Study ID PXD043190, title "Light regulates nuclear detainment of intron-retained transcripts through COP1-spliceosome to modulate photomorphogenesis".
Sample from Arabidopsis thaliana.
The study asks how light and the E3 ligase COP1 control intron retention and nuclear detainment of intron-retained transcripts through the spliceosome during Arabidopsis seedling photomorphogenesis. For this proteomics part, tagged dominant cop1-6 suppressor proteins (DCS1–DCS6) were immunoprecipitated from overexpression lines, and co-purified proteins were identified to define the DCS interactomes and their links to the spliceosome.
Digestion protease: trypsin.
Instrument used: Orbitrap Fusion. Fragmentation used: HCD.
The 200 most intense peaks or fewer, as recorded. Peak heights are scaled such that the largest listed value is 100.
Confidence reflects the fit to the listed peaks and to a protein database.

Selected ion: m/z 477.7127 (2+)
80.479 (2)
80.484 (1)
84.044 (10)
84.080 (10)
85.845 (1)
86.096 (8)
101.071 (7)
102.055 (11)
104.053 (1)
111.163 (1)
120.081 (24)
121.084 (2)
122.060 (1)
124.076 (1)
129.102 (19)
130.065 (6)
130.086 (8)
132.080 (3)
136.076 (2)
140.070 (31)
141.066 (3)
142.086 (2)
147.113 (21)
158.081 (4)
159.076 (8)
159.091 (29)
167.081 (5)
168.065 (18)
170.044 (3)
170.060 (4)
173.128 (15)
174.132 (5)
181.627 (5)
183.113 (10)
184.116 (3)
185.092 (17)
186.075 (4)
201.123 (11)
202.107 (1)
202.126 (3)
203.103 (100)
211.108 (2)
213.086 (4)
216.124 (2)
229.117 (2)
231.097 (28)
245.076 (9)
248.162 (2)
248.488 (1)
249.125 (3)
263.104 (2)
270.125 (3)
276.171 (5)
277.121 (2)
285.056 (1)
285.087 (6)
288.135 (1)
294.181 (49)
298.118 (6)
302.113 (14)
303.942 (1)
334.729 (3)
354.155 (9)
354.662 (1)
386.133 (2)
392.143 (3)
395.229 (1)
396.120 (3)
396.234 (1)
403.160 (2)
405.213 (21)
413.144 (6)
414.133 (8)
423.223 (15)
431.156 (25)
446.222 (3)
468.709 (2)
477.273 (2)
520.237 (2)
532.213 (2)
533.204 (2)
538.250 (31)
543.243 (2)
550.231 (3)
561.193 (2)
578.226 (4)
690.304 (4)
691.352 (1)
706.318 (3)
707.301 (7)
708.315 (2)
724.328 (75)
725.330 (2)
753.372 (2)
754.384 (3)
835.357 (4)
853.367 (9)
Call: TEWDEFK
Conf.: almost certain, 99%
Could also be: none close
Modifications: none
Chemical formula: C44H59N9O15
Calculated monoisotopic mass: 953.4131 Da
Precursor error: -2.3 ppm
Neutral mass: 953.411 Da
Stretches of unproven order: none
Annotated peaks: 203.103 = a2, 724.328 = y5, 294.181 = y2, 538.250 = y4, 159.091 = W immonium, 231.097 = b2, 431.156 = int(EWD), 120.081 = F immonium, 405.213 = y3-H2O, 147.113 = y1, 129.102 = y1-H2O, 423.223 = y3, 302.113 = int(WD), 102.055 = E immonium, 84.044 = E-H2O immonium, 84.080 = K-NH3 immonium, 354.155 = y5-NH3^2, 245.076 = int(DE), 853.367 = y6, 130.086 = y1-NH3, 707.301 = y5-NH3, 413.144 = int(EWD-H2O), 276.171 = y2-H2O, 213.086 = b2-H2O, 835.357 = y6-H2O, 578.226 = int(WDEF), 392.143 = int(DEF), 706.318 = y5-H2O, 520.237 = y4-H2O, 121.084 = F immonium 13C, 725.330 = y5 13C, 468.709 = precursor-H2O^2